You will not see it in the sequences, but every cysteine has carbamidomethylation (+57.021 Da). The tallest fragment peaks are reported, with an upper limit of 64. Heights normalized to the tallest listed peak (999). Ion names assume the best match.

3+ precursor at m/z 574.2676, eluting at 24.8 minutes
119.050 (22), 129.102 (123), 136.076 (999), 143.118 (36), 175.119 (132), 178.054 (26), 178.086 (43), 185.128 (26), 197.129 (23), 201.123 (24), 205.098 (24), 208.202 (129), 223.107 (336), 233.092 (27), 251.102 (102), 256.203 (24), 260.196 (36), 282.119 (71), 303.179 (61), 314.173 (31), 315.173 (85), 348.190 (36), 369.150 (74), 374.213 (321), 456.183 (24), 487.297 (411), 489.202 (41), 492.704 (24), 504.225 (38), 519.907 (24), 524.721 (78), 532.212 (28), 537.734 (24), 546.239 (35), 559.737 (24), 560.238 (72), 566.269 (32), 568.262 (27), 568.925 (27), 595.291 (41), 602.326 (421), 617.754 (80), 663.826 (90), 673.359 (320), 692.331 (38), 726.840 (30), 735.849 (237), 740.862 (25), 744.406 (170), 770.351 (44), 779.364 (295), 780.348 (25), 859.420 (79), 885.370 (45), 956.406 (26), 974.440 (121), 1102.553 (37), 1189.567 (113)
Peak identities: 175.12 is y1 +R, 303.18 is y2 +Q, 374.21 is y3 +A, 487.30 is y4 +L, 602.33 is y5 +D, 673.36 is y6 +A, 744.41 is y7 +A, 859.42 is y8 +D, 974.44 is y9 +D, 1102.55 is y10 +K, 1189.57 is y11 +S, 595.29 is y11^2+, 663.83 is y12^2+ +H, 692.33 is y13^2+ +G, 735.85 is y14^2+ +S, 779.36 is y15^2+ +S, 251.10 is b2 +YS, 532.21 is b5 +SGH, 489.20 is b9^2+, 524.72 is b10^2+ +A, 560.24 is b11^2+ +A, 617.75 is b12^2+ +D, 726.84 is y14-18^2+, 770.35 is y15-18^2+, 233.09 is b2-18, 223.11 is a2, 568.26 is parent-18^3+, 185.13 is int. LA, 282.12 is int. SGH, 369.15 is int. SSGH, 136.08 is immonium Y
Best match: YSSGHSKDDAADLAQR
Match confidence: 99%
Alternative assignments: none in contention
Modified residues: none
Elemental formula: C70H109N23O28
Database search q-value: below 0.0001
Source protein: Glutamine-dependent NAD(+) synthetase (nadE, A0A9R0NS99)
Residues: 351-366
Protein's organism: Amycolatopsis mediterranei
Measured neutral mass: 1719.781 Da
Order not shown by the fragments: none

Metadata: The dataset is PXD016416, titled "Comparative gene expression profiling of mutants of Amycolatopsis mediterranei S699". The sample under study is from Amycolatopsis mediterranei S699. Conditions of this sample: material: cells. Peptides were generated by digestion with trypsin. The mass spectrometer used for acquisition was Q Exactive.